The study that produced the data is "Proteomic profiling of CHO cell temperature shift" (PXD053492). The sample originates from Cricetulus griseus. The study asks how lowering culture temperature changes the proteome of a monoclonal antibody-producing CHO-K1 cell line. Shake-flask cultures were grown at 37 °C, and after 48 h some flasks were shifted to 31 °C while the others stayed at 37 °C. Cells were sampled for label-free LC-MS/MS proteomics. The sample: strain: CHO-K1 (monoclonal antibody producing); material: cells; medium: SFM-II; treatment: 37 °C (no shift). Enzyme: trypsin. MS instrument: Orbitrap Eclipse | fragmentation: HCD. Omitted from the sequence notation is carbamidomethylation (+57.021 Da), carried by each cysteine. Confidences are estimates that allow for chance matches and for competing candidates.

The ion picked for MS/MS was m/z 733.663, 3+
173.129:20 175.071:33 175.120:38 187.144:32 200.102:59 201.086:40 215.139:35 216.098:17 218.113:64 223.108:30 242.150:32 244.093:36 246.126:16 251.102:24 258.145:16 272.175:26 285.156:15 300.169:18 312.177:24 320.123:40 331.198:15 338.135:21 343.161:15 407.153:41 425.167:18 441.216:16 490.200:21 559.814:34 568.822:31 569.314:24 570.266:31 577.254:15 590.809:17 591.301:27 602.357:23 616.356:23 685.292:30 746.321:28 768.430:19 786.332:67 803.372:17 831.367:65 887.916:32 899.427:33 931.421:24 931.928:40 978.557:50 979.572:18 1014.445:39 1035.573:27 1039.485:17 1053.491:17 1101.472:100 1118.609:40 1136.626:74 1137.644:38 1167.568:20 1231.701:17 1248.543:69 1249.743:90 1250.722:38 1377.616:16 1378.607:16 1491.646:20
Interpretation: SSYSLGLNEFSDLTDEEHR
Estimated confidence: confident
Other contenders: n/a
Modifications: none; Elemental formula: C93H139N25O37; Share of listed intensity explained: 43%; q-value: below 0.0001; Protein: Protein CTLA-2-beta (I79_023037, G3IGW0); Location: 58-76; Organism: Cricetulus griseus; Precursor neutral mass: 2197.967 Da; Order not shown by the fragments: G6-L7
Fragment assignments: y9 (1101.472), y10 (1248.543), y6 (786.332), y14^2 (831.367), b4-H2O (407.153), b3-H2O (320.123), y16^2 13C (931.928), y8 (1014.445), y1 (175.120), b2 (175.071), y7 (899.427), y15^2 (887.916), y4 (570.266), y5 (685.292), y12^2 (746.321), y2 (312.177), y16^2 (931.421), b3 (338.135), y12 (1491.646), b4 (425.167), y3 (441.216), int(SLG) (258.145), y11 (1377.616), int(GLN) (285.156), b6-H2O (577.254)